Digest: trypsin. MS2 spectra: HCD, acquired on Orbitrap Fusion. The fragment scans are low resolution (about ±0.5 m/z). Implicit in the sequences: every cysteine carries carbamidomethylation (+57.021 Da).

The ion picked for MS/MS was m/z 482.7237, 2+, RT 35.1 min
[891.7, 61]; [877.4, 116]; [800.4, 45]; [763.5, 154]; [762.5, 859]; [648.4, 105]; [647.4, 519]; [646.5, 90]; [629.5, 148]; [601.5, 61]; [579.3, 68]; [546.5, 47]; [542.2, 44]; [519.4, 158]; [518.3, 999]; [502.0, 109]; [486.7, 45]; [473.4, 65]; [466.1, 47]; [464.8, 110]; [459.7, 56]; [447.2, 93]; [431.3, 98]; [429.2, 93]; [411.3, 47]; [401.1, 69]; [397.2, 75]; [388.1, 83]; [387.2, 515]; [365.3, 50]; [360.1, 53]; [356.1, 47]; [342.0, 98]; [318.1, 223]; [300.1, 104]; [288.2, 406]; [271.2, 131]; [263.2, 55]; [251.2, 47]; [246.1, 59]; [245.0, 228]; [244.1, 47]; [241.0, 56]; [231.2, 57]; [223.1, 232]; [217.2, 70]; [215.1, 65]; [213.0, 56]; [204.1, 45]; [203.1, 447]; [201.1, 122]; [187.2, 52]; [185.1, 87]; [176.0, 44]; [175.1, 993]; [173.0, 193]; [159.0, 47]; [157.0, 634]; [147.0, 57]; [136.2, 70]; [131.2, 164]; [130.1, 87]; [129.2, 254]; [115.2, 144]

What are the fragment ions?
288.2 = y2 +LR; 387.2 = y3 +V; 518.3 = y4 +M; 647.4 = y5 +E; 762.5 = y6 +D; 877.4 = y7 +D; 203.1 = b2 +SD; 318.1 = b3 +D; 447.2 = b4 +E; 271.2 = y2-NH3; 185.1 = b2-H2O; 300.1 = b3-H2O; 175.1 = y1 or a2; 388.1 = y3 iso1; 519.4 = y4 iso1; 648.4 = y5 iso1; 763.5 = y6 iso1

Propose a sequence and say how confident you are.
{"SDDEMVLR": "confident, 99%"}

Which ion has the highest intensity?
The annotation at m/z 518.3 is y4, which stands for the last 4 residues (MVLR), charge 1+.

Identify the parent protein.
Ureidoglycolate lyase (TK0001_1469, A0A2N9AL45), residues 259 to 266; the same sequence is also encoded elsewhere (other genes: 1).

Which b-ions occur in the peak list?
b2, b3 and b4.